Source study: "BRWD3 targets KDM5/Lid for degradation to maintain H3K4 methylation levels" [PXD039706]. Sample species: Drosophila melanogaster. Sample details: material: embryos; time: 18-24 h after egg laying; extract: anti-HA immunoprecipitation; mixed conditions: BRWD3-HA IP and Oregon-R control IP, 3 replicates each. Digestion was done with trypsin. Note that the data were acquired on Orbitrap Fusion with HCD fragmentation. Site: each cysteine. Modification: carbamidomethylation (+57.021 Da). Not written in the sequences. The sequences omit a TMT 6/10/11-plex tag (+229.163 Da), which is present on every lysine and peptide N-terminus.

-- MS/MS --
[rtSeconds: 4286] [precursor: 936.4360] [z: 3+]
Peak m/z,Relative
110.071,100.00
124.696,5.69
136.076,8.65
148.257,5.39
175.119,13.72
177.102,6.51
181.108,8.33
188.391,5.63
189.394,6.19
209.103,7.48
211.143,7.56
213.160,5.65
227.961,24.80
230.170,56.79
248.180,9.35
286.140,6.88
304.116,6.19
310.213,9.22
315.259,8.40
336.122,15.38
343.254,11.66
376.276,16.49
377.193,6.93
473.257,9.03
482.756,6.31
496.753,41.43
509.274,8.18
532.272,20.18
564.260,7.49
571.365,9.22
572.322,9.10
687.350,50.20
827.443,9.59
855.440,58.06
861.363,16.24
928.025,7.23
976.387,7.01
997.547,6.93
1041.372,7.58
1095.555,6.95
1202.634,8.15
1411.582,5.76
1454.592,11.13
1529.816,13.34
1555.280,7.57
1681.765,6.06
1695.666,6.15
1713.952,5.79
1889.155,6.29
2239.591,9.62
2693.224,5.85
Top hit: NEVDPAHALLSDYIDNQNSCM[Oxidation]R, probability 90%
Calculated mass: 2806.2853 Da
Bond coverage: 7 of 21
Protein's organism: Drosophila melanogaster
Order not fixed by the main ion series: N1-E2, P5-A6, L9-M21
Assigned peaks: imm(H) = 110.071, b6 = 855.440, tag ion = 230.170, b4 = 687.350, b7 2+ = 496.753, b8 2+ = 532.272, y7-CH4SO = 861.363, y1 = 175.119, y12-CH4SO = 1454.592, a6 = 827.443, b3 = 572.322, b2 = 473.257, imm(Y) = 136.076, int(AH-CO) = 181.108, int(AH) = 209.103, y8-CH4SO = 976.387, int(PAHA) = 377.193